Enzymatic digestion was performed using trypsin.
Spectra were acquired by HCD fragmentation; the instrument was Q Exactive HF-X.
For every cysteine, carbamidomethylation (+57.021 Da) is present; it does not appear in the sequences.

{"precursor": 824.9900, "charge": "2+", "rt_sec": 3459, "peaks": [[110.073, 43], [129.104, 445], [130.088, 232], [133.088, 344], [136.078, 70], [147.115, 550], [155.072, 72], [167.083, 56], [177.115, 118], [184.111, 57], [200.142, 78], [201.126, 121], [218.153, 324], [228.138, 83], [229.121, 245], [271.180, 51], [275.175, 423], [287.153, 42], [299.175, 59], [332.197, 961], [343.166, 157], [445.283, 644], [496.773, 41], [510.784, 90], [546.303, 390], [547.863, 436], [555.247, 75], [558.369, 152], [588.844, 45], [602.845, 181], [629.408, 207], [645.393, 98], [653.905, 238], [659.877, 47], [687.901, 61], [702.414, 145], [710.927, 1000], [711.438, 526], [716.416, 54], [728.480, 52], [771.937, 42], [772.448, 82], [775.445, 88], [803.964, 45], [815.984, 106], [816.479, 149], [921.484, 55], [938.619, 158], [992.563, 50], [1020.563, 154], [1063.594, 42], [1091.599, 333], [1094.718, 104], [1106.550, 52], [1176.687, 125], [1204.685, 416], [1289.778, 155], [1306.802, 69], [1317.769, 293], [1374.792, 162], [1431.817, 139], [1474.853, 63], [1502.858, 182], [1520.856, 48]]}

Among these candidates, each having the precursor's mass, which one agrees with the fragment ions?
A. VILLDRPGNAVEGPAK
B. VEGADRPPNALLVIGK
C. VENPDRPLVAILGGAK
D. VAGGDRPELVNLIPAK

The answer is VENPDRPLVAILGGAK, option C. For the b and y ions, the match counts are 5 for A, 5 for B, 30 for C and 6 for D.

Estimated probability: 0.90
Peak assignments: {"129.104": "y1-H2O+", "130.088": "y1-NH3+", "147.115": "y1+", "200.142": "y2-H2O+", "201.126": "a2+", "218.153": "y2+", "228.138": "LGG internal", "229.121": "b2+", "275.175": "y3+", "299.175": "LGGA internal", "332.197": "y4+", "343.166": "b3+", "445.283": "y5+", "510.784": "b9++", "546.303": "b10++", "547.863": "y11++", "555.247": "b5+", "558.369": "y6+", "602.845": "b11++", "629.408": "y7+", "645.393": "y13-NH3++", "653.905": "y13++", "687.901": "b13++", "702.414": "y14-NH3++", "710.927": "y14++", "716.416": "b14++", "728.480": "y8+", "775.445": "y15++", "815.984": "precursor-H2O++", "816.479": "precursor-H2O++ M+1", "921.484": "b8+", "938.619": "y10+", "992.563": "a9+", "1020.563": "b9+", "1091.599": "b10+", "1094.718": "y11+", "1176.687": "a11+", "1204.685": "b11+", "1289.778": "y13-NH3+", "1306.802": "y13+", "1317.769": "b12+", "1374.792": "b13+", "1431.817": "b14+", "1474.853": "a15+", "1502.858": "b15+"}